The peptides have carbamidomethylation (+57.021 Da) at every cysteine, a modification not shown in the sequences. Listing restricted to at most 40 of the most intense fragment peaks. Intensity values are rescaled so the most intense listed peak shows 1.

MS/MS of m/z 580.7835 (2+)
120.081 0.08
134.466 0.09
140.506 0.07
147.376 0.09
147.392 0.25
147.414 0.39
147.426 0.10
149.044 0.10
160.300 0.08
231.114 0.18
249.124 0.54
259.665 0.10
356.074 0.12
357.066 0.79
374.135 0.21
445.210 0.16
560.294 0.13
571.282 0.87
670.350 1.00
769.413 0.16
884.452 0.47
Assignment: EFDVVTEGHK - 0.90
Modified residues: none
Elemental formula: C51H77N13O18
Theoretical neutral mass: 1159.5510 Da
Mass error: +1.3 ppm
Share of listed intensity explained: 56%
Protein: StAR-related lipid transfer protein 7, mitochondrial-like isoform X1 (LOC113505521, A0A7E5WTE0)
Stretches of unproven order: E1-F2, T6-K10
Peak assignments:
120.081 0.08 (F immonium)
134.466 0.09 (?)
140.506 0.07 (?)
147.376 0.09 (?)
147.392 0.25 (?)
147.414 0.39 (?)
147.426 0.10 (?)
149.044 0.10 (?)
160.300 0.08 (?)
231.114 0.18 (?)
249.124 0.54 (a2)
259.665 0.10 (?)
356.074 0.12 (?)
357.066 0.79 (?)
374.135 0.21 (b3-H2O)
445.210 0.16 (?)
560.294 0.13 (?)
571.282 0.87 (y5)
670.350 1.00 (y6)
769.413 0.16 (y7)
884.452 0.47 (y8)

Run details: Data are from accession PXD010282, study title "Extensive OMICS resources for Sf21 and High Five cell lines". Organisms in this study: Spodoptera frugiperda and Trichoplusia ni. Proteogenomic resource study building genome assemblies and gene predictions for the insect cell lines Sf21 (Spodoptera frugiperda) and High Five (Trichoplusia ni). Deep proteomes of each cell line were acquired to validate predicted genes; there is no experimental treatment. Sample conditions: strain: High Five; material: cells; extract: tryptic peptides, high pH reversed-phase prefractionated; method: MaxQuant Andromeda peak list, HCD FTMS. Protease for the digest: trypsin. Processing: isotope clusters collapsed and converted to charge 1; other peaks left as measured.